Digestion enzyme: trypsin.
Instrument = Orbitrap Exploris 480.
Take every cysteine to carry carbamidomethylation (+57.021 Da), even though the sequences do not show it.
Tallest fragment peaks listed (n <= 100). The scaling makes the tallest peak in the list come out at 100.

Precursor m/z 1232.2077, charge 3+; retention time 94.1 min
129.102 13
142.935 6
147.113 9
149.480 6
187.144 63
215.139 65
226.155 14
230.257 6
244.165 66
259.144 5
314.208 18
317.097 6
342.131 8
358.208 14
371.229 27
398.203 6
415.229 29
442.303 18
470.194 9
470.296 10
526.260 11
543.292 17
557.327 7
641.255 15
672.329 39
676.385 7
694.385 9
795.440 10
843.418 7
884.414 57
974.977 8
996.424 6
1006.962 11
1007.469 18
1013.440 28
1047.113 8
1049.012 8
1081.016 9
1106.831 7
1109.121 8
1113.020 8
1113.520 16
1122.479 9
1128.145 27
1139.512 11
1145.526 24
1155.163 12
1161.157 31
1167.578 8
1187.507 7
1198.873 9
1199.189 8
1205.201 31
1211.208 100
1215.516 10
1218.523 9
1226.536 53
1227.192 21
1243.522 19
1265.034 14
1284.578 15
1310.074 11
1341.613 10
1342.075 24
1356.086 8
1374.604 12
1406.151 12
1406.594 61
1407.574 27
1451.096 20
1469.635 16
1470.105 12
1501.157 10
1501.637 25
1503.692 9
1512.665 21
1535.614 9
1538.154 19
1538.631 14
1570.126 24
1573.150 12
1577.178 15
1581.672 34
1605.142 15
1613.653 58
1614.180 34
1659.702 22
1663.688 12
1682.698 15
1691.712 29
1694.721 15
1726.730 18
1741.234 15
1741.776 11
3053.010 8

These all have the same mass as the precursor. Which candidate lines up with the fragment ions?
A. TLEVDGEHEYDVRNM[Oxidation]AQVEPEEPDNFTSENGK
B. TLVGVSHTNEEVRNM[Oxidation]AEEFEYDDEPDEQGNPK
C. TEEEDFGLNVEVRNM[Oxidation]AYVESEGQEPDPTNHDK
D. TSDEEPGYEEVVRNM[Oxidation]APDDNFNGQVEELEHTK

Answer: B
b and y ions matched to peaks: 3 for A, 22 for B, 1 for C and 3 for D.

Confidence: confident, 99%
Peak labels:
129.102 y1-H2O
147.113 y1
187.144 a2
215.139 b2
226.155 y2-H2O
244.165 y2
314.208 b3
342.131 int DEP
358.208 y3
371.229 b4
398.203 y4-NH3
415.229 y4
442.303 a5
470.296 b5
526.260 y5-NH3
543.292 y5
557.327 b6
641.255 int PDEQGN
672.329 y6
676.385 b7-H2O
694.385 b7
795.440 b8
884.414 y8
996.424 y9-NH3
1006.962 b18^2
1007.469 b18^2 isotope
1013.440 y9
1167.578 b11
1226.536 b21^2
1243.522 y11
1406.594 y12
1535.614 y13
1682.698 y14